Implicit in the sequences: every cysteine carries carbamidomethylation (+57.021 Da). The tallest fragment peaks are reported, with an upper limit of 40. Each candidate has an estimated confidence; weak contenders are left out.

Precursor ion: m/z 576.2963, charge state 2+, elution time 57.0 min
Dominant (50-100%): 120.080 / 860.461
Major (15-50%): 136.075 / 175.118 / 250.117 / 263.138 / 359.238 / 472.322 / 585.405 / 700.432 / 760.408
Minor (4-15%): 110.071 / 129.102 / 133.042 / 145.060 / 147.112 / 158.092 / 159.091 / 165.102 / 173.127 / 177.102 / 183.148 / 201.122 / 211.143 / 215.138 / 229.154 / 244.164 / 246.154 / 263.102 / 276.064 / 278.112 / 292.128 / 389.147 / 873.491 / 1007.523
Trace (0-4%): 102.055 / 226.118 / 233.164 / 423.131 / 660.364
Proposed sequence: SGFCDLILAR
How sure: 99%
Runners-up: none
Mods: only the fixed ones; Intensity explained: 62%; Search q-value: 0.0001; From protein: ornithine carbamoyltransferase (LOC116304249, A0A6P8ISF1); Observed mass: 1150.578 Da; Residues whose order the peaks leave open: S1-G2
Annotated peaks:
mz,ion
175.12,y1
246.15,y2
359.24,y3
472.32,y4
585.41,y5
700.43,y6
860.46,y7
1007.52,y8
145.06,b2
292.13,b3
158.09,y1-17
276.06,internal CD
389.15,internal CDL
423.13,internal FCD
120.08,immonium F
133.04,immonium C(cam)

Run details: Biological source: Actinia fragacea. Sample details: extract: SDT buffer protein extract, trypsin digest. Enzyme used for proteolysis: trypsin. Tandem mass spectra were obtained on Q Exactive HF by means of HCD fragmentation.